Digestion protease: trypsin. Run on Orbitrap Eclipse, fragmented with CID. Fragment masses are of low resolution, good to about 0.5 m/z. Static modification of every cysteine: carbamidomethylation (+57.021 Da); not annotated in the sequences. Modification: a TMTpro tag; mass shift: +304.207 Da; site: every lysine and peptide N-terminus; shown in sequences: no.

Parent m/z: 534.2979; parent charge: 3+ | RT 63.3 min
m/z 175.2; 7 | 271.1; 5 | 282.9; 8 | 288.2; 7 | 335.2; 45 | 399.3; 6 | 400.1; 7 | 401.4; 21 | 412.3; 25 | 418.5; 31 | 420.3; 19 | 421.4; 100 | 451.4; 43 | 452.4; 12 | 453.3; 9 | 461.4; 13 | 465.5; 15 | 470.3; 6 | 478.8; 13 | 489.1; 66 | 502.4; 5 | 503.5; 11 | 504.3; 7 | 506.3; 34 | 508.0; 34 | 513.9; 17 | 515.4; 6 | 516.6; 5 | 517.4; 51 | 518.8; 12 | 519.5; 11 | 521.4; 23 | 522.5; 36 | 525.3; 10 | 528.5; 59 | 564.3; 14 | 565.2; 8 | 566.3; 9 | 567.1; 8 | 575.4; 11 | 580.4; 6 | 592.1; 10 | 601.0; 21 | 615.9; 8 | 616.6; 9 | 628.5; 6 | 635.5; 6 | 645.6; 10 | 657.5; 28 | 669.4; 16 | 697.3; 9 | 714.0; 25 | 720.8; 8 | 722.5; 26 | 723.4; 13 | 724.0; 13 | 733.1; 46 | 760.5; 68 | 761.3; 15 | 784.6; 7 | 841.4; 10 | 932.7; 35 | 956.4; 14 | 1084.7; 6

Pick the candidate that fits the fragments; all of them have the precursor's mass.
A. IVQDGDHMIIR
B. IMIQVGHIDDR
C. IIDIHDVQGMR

(A)

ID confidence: 0.99
What each peak is: 421.4 = y7++, 760.5 = b4, 528.5 = p-H2O+++, 517.4 = b2, 335.2 = y5++, 932.7 = b6, 418.5 = b1, 657.5 = b9++, 412.3 = y7-H2O++, 714.0 = b10++, 601.0 = b8++, 401.4 = y3, 669.4 = y5, 761.3 = b4 isotope, 956.4 = y8, 478.8 = y8++, 841.4 = y7, 645.6 = b3, 592.1 = b8-H2O++ or y10++, 288.2 = y2, 175.2 = y1, 784.6 = y6, 628.5 = b3-NH3, 515.4 = y4-NH3, 1084.7 = y9, 271.1 = y2-NH3